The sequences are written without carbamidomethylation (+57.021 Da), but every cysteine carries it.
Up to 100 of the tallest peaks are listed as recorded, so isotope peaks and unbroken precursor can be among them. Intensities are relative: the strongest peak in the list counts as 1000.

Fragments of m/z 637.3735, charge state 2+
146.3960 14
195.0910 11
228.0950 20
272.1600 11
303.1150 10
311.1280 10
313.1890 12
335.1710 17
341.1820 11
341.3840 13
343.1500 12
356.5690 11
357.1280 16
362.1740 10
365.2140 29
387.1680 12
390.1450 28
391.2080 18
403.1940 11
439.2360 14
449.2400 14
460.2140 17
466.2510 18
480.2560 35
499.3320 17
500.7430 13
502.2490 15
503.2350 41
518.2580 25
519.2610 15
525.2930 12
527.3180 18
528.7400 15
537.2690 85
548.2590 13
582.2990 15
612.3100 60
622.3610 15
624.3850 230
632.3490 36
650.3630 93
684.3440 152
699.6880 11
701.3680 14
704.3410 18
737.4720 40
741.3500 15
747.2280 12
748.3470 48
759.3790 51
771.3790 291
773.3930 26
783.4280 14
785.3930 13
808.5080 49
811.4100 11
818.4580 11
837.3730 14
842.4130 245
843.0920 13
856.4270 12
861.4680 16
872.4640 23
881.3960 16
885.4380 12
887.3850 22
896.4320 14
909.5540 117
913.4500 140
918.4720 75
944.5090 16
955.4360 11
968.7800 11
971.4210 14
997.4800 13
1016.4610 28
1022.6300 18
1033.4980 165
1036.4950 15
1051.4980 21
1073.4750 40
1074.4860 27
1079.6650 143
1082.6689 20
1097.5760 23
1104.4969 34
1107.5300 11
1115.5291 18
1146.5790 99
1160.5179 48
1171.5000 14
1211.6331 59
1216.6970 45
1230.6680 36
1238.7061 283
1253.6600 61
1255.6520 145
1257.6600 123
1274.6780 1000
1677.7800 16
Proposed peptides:
1. GHGLTALPALPAR (prob. 0.99)
PTMs: none; Chemical formula: C57H96N18O15; Theoretical neutral mass: 1272.7303 Da; Bonds covered: 8 of 12; Protein's organism: Homo sapiens; Residues whose order the peaks leave open: P8-A9, L10-R13
Labelled peaks: 195.0910 = b2 | 365.2140 = b8-H2O++ | 466.2510 = b5 | 537.2690 = b6 | 624.3850 = y6 | 632.3490 = b7-H2O | 650.3630 = b7 | 737.4720 = y7 | 808.5080 = y8 | 818.4580 = b9 | 909.5540 = y9 | 1022.6300 = y10 | 1079.6650 = y11 | 1216.6970 = y12

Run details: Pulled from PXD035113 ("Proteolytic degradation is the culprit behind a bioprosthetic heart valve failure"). The sample was sourced from Homo sapiens. Digestion: trypsin. Instrument of acquisition: maXis.